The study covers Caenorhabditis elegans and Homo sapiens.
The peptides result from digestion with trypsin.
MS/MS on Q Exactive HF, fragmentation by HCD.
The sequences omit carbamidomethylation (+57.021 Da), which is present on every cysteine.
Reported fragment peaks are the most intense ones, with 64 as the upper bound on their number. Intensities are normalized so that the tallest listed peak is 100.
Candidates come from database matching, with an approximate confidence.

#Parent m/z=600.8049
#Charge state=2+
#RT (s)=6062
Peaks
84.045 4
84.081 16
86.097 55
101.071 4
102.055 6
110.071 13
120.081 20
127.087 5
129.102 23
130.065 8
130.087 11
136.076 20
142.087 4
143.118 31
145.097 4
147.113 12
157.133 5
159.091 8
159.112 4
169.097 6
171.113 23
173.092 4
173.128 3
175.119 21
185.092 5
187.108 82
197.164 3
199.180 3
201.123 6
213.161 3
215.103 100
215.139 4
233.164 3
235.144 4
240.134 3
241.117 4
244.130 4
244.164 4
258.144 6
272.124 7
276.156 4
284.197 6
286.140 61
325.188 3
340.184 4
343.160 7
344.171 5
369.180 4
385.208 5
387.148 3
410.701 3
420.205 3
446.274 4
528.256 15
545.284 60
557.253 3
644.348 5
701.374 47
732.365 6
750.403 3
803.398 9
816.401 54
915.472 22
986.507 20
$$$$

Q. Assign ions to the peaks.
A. 175.119 (y1); 545.284 (y4); 644.348 (y5); 701.374 (y6); 816.401 (y7); 915.472 (y8); 986.507 (y9); 215.103 (b2); 286.140 (b3); 385.208 (b4); 557.253 (b6); 344.171 (y2-NH3); 528.256 (y4-NH3); 187.108 (a2); 258.144 (a3); 143.118 (internal-VA-CO); 171.113 (internal-VA); 185.092 (internal-PS); 272.124 (internal-VN[Deamidated]G); 343.160 (internal-AVN[Deamidated]G); 369.180 (internal-N[Deamidated]GVP); 159.091 (imm(W))

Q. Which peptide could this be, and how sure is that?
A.
* DVAVN[Deamidated]GVPSWR - 99%